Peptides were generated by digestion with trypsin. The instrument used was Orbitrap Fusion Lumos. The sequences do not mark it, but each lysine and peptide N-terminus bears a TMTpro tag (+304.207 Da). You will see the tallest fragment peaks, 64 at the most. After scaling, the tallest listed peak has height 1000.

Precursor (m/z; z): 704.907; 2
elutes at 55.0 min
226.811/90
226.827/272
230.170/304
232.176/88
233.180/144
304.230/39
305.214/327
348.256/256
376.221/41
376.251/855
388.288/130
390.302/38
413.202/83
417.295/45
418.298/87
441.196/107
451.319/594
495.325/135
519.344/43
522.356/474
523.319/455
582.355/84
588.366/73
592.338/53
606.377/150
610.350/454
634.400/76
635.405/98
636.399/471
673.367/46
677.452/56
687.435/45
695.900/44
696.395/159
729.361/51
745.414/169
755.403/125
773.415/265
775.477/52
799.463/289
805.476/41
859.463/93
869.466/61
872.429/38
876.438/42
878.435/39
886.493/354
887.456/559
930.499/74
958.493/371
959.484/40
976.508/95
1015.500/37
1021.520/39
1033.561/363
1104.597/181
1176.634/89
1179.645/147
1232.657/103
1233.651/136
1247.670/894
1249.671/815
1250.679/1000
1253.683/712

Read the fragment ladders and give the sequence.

The precursor at m/z 704.907, charge 2+, has a neutral mass of 1407.799 Da.

From the C-terminus, the y series, with water plus one proton (19.018) as its origin:
y1 451.319: +432.301 = K(+304.21)
y2 522.356: +71.037 = A
y3 636.399: +114.043 = N
y4 799.463: +163.064 = Y
y5 886.493: +87.030 = S
y6 1033.561: +147.068 = F
Remaining mass between the last y ion and MH+: 375.25 = A with the terminal +304.21

b ladder, read from the N-terminal end, beginning with a proton (1.007):
b1 376.251: +375.244 = A with the terminal +304.21
b2 523.319: +147.068 = F
b3 610.350: +87.031 = S
b4 773.415: +163.065 = Y
b5 887.456: +114.041 = N
b6 958.493: +71.037 = A
(MH+ - H2O) less the final b ion: 432.30 = K(+304.21)

The peptide AFSYNAK is the match, with a theoretical mass of 1407.801 Da.

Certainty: 0.99
Fragment matches: y1 451.319, y2 522.356, y3 636.399, y4 799.463, y5 886.493, y6 1033.561, b1 376.251, b2 523.319, b3 610.350, b4 773.415, b5 887.456, b6 958.493, y5-NH3 869.466, b3-H2O 592.338, b4-H2O 755.403, a1 348.256, a2 495.325, a3 582.355, a4 745.414, a5 859.463, a6 930.499, p-H2O(2+) 695.900, p-NH3(2+) 696.395, tag ion 305.214